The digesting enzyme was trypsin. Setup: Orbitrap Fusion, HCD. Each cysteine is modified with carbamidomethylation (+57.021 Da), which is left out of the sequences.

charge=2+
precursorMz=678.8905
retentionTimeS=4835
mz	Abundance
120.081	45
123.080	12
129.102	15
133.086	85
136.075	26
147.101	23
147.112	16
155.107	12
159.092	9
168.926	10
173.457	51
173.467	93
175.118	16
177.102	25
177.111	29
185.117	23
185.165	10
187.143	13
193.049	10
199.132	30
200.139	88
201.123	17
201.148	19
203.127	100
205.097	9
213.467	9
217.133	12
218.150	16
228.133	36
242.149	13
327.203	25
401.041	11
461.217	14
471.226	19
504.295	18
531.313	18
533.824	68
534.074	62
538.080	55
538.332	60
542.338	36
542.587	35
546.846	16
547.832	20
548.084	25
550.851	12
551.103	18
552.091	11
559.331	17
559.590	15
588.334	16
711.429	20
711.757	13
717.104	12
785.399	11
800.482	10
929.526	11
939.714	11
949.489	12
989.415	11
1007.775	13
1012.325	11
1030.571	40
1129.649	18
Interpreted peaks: y1+ +K = 147.112 | y2+ +A = 218.150 | y5+ +ALE = 531.313 | y6+ +G = 588.334 | y8+ +VL = 800.482 | y9+ +E = 929.526 | y10+ +T = 1030.571 | y11+ +V = 1129.649 | b2+ +NL = 228.133 | b3+ +V = 327.203 | y1-H2O+ = 129.102 | y2-NH3+ = 201.123 | a2+ = 200.139
Call: NLVTEVLGALEAK - 0.99
PTMs: none
Mass error: +0.3 ppm
Measured neutral mass: 1355.766 Da